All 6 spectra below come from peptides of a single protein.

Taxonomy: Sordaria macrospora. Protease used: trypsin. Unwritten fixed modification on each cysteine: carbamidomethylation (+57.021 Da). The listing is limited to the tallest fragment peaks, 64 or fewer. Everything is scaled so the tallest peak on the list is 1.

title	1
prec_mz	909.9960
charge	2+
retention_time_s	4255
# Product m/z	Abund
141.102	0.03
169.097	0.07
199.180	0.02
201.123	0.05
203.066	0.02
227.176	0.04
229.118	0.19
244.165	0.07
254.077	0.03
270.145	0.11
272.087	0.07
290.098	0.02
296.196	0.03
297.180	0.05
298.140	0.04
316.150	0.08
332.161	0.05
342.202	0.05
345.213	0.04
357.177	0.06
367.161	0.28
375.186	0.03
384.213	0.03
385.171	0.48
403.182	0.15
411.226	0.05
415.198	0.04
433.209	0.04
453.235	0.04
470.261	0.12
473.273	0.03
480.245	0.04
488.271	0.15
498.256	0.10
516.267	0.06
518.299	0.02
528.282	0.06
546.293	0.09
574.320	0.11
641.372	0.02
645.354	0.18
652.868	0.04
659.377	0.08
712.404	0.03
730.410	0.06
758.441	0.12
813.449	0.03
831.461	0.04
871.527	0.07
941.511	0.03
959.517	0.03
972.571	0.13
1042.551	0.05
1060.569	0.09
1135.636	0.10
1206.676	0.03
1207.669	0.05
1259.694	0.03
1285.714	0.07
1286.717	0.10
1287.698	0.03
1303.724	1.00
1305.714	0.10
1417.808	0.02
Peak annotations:
ion	m/z
y2	244.165
y3	345.213
y4	473.273
y5	574.320
y6	645.354
y7	758.441
y8	871.527
y9	972.571
y10	1135.636
y11	1206.676
y12	1303.724
b2	229.118
b3	316.150
b4	403.182
b5	516.267
y12-H2O	1285.714
b3-H2O	298.140
b4-H2O	385.171
b5-H2O	498.256
a2	201.123
a4	375.186
a5	488.271
internal PA-CO	141.102
internal PA	169.097
internal LI-CO	199.180
internal DS	203.066
internal LI	227.176
internal DSS-H2O	272.087
internal DSS	290.098
internal PAY	332.161
internal PAYT	433.209
internal PAYTL	546.293
internal PAYTLI	659.377
y12-H2O isotope	1286.717
Call: LDSSIPAYTLIATQTPK
Probability correct: 0.99
Runners-up: -

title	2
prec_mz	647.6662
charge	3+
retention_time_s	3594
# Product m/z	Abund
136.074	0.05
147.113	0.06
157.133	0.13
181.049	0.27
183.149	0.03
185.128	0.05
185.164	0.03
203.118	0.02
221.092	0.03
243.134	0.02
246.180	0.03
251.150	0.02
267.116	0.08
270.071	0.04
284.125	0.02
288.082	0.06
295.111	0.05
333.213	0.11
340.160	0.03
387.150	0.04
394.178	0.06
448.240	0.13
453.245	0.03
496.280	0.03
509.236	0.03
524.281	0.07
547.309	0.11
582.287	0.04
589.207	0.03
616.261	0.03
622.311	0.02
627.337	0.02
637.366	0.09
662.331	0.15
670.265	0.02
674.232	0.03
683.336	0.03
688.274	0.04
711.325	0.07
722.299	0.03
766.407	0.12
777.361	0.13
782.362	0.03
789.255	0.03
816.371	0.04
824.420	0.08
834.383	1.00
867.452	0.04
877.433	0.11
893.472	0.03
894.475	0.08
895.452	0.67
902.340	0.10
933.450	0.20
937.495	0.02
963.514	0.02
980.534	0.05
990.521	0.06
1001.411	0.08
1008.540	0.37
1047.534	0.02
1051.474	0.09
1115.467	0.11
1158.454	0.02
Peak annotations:
ion	m/z
y1	147.113
y2	246.180
y3	333.213
y4	448.240
y5	547.309
y6	662.331
y7	777.361
y8	834.383
y9	933.450
b2	185.128
b5	524.281
b6	637.366
b7	766.407
b8	895.452
b9	1008.540
y8-H2O	816.371
b8-H2O	877.433
b9-H2O	990.521
a2	157.133
a8	867.452
a9	980.534
internal LE	243.134
internal HL	251.150
internal GDD	288.082
internal TTH	340.160
internal VGDD	387.150
internal LTTH	453.245
internal HLEE	509.236
Call: ALTTHLEELVGDDVDSVK
Probability correct: 0.99
Runners-up: -

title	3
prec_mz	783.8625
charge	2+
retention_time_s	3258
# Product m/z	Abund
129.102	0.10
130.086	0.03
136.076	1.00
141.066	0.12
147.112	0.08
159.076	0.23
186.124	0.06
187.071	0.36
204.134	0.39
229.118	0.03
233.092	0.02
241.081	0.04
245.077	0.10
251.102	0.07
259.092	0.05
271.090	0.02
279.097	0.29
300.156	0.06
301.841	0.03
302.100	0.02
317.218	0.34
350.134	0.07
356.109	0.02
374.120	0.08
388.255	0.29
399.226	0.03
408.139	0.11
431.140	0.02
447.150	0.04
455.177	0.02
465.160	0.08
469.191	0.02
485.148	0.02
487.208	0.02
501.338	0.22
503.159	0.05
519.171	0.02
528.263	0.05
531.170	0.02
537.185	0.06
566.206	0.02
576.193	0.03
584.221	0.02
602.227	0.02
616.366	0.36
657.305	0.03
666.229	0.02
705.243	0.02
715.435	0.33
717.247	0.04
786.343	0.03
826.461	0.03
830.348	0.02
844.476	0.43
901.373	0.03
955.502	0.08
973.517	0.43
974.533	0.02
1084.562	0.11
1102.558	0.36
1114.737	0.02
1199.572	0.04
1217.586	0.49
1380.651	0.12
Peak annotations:
ion	m/z
y1	147.112
y2	204.134
y3	317.218
y4	388.255
y5	501.338
y6	616.366
y7	715.435
y8	844.476
y9	973.517
y10	1102.558
y11	1217.586
y12	1380.651
b2	187.071
b3	350.134
b4	465.160
y1-H2O	129.102
y1-NH3	130.086
y2-H2O	186.124
y8-H2O	826.461
y9-H2O	955.502
y11-H2O	1199.572
b4-H2O	447.150
b5-H2O	576.193
a2	159.076
internal EV	229.118
internal EE-H2O	241.081
internal DE	245.077
internal YD-CO	251.102
internal EE	259.092
internal YD	279.097
internal DLA	300.156
internal DEE-H2O	356.109
internal DEE	374.120
internal VDLA	399.226
internal EYD	408.139
internal DEEE	503.159
internal EYDE	537.185
imm(Y)	136.076
Call: GEYDEEEVDLALGK
Probability correct: 0.99
Runners-up: -

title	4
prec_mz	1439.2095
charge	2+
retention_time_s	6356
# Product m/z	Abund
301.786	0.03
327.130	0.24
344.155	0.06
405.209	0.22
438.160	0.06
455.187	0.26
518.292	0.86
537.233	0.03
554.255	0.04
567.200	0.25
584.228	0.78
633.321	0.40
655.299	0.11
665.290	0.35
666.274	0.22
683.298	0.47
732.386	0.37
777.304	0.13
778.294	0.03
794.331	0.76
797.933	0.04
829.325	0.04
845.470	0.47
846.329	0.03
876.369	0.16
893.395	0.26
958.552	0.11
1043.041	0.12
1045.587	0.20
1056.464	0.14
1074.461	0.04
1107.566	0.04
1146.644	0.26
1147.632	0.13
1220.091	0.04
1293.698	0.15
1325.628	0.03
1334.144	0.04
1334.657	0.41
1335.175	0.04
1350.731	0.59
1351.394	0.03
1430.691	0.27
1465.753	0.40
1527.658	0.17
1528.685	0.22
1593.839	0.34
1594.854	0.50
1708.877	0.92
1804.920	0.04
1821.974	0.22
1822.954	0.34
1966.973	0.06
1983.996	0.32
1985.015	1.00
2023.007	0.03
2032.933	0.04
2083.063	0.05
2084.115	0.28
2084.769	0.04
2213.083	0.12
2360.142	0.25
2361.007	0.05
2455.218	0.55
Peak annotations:
ion	m/z
y3	405.209
y4	518.292
y5	633.321
y6	732.386
y7	845.470
y8	958.552
y9	1045.587
y10	1146.644
y11	1293.698
y12	1350.731
y13	1465.753
y14	1593.839
y15	1708.877
y16	1821.974
y17	1985.015
y18	2084.115
y21	2455.218
y23 2+	1334.144
b5	537.233
b6	665.290
b7	794.331
b8	893.395
b9	1056.464
b18	2032.933
b21	2360.142
y16-NH3	1804.920
y17-H2O	1966.973
y23-NH3 2+	1325.628
b7-NH3	777.304
b8-NH3	876.369
precursor-NH3 2+	1430.691
internal PDN	327.130
internal PDNQ	455.187
internal PDNQE	584.228
internal PDNQEV	683.298
y14 isotope	1594.854
Call: [Gln->pyro-Glu]-QVPDNQEVYIDKDGFTSIIVDITER
Probability correct: 0.99
Runners-up: -

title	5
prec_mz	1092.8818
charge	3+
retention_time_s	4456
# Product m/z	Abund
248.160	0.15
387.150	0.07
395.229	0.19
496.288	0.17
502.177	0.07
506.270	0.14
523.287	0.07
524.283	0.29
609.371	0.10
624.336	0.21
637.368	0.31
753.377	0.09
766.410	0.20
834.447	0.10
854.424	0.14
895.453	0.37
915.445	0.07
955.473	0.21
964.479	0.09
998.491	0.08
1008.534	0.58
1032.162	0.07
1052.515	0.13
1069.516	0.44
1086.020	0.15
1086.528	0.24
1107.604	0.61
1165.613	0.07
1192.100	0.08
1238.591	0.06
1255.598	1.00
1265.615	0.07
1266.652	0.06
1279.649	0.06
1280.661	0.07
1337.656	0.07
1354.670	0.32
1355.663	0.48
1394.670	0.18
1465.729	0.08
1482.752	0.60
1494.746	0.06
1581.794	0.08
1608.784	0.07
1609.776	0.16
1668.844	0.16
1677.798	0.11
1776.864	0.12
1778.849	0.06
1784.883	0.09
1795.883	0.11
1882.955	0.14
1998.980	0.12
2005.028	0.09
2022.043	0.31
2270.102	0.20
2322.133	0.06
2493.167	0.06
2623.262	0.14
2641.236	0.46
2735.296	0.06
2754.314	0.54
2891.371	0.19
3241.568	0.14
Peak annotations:
ion	m/z
y2	248.160
y3	395.229
y4	523.287
y5	624.336
y6	753.377
y7	854.424
y8	955.473
y9	1069.516
y10	1255.598
y11	1354.670
y12	1482.752
y14	1668.844
y16	1882.955
b5	524.283
b6	637.368
b7	766.410
b8	895.453
b9	1008.534
b10	1107.604
b12	1279.649
b13	1394.670
b15	1608.784
b19	2022.043
y12-NH3	1465.729
y23-NH3	2623.262
b5-H2O	506.270
b16-H2O	1677.798
b17-H2O	1776.864
b19-NH3	2005.028
a5	496.288
a6	609.371
internal VGDD	387.150
b12 isotope	1280.661
y11 isotope	1355.663
Call: ALTTHLEELVGDDVDSVKVWNTTETQFTK
Probability correct: 0.99
Runners-up: -

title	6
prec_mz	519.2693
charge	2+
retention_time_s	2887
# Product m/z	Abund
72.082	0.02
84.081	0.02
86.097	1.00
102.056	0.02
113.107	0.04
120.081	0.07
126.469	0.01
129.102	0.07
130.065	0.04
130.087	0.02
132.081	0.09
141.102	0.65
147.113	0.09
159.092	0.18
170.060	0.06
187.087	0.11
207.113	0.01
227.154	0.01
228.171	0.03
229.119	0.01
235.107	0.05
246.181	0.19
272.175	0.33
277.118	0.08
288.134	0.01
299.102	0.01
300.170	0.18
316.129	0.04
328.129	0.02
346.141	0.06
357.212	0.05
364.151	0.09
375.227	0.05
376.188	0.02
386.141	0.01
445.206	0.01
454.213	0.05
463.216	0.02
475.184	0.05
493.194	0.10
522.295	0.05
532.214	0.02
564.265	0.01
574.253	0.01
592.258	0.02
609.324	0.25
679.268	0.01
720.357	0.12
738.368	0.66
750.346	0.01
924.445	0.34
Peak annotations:
ion	m/z
y1	147.113
y2	246.181
y3	375.227
y4	522.295
y5	609.324
y6	738.368
y7	924.445
b2	300.170
y1-H2O	129.102
y1-NH3	130.087
y2-H2O	228.171
y3-H2O	357.212
y6-H2O	720.357
y7-NH3 2+	454.213
a2	272.175
internal SF-CO	207.113
internal EV	229.119
internal SF	235.107
internal FE	277.118
internal WE-CO	288.134
internal WE	316.129
internal ESF-H2O	346.141
internal ESF	364.151
internal FEV	376.188
internal SFEV	463.216
internal ESFE	493.194
imm(V)	72.082
imm(K-NH3)	84.081
imm(L/I)	86.097
imm(E)	102.056
imm(F)	120.081
imm(W)	159.092
Call: IWESFEVK
Probability correct: 0.99
Runners-up: -

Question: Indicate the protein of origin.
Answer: Ran guanine nucleotide release factor (SMACR_05916, A0A8S8ZTW3).

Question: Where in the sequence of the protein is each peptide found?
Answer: QVPDNQEVYIDKDGFTSIIVDITER (30-54), ALTTHLEELVGDDVDSVK (69-86), ALTTHLEELVGDDVDSVKVWNTTETQFTK (69-97), LDSSIPAYTLIATQTPK (98-114), GEYDEEEVDLALGK (157-170), IWESFEVK (185-192).

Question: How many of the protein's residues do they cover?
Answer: Of the 200 residues in the protein, the peptides cover 93, or 46%.